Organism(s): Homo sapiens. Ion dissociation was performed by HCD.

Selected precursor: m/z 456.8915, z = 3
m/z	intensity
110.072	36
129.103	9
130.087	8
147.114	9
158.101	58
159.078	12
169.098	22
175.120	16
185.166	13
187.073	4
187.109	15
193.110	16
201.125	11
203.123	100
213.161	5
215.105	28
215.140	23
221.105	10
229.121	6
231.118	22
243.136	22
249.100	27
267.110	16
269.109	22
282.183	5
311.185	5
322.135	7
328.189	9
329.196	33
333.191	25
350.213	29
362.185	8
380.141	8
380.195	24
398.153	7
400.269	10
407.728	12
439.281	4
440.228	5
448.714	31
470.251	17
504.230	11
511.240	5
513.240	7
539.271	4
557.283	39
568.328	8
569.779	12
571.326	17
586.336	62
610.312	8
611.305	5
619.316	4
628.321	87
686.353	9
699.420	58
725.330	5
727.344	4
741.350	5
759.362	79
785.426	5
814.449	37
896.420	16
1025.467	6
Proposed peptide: MVIEHMASHGTR
P(correct): 0.99
Theoretical neutral mass: 1367.6438 Da
Backbone bonds with an ion: 10 of 11
Organism: Homo sapiens
Interpreted peaks: [(110.072, "imm(H)"), (159.078, "internal-AS"), (175.120, "y1"), (185.166, "internal-VI-28"), (203.123, "a2"), (213.161, "internal-VI"), (215.140, "internal-IE-28"), (231.118, "b2"), (243.136, "internal-IE"), (249.100, "internal-EH-18"), (267.110, "internal-EH"), (269.109, "internal-HM"), (333.191, "y3"), (362.185, "internal-IEH-18"), (380.141, "internal-EHM-18"), (380.195, "internal-IEH"), (398.153, "internal-EHM"), (448.714, "y8(2+)"), (470.251, "y4"), (504.230, "y9-18(2+)"), (511.240, "internal-IEHM"), (513.240, "y9(2+)"), (539.271, "y5-18"), (557.283, "y5"), (569.779, "y10(2+)"), (610.312, "b5"), (619.316, "y11(2+)"), (628.321, "y6"), (741.350, "b6"), (759.362, "y7"), (896.420, "y8"), (1025.467, "y9")]